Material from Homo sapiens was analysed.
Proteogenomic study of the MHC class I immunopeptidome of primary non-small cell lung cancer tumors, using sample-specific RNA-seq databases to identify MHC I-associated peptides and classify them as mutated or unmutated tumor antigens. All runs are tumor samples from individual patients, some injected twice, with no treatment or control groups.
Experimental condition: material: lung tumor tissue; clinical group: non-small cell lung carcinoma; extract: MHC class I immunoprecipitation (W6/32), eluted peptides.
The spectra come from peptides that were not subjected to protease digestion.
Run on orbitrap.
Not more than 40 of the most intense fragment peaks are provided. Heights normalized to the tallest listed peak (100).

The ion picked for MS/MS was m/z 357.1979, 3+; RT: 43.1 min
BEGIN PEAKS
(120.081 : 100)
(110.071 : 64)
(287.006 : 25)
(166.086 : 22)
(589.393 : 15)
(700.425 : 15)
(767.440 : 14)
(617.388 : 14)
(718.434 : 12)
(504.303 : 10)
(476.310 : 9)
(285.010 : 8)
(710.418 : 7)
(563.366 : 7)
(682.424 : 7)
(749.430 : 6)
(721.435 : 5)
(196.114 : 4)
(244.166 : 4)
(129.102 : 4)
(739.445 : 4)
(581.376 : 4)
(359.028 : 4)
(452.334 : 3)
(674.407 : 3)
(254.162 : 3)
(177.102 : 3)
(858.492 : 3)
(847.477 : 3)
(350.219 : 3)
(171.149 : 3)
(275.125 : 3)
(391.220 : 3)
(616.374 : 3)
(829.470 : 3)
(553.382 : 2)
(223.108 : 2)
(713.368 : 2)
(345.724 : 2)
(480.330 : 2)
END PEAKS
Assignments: 166.086 y1 | 223.108 y2 | 391.220 b3 | 196.114 b3(2+) | 504.303 b4 | 617.388 b5 | 718.434 b6 | 847.477 b7 | 700.425 b6-18 | 829.470 b7-18 | 476.310 a4 | 589.393 a5 | 254.162 int PR | 480.330 int PRII | 581.376 int PRIIT | 710.418 int PRIITE | 110.071 Imm-H | 120.081 Imm-F
Top candidate: HPRIITEGF (prob. 99%)
Elemental formula: C49H76N14O13
Intensity explained: 71%
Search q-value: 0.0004
Source protein: T-complex protein 1 subunit zeta (CCT6A, P40227)
Protein's organism: Homo sapiens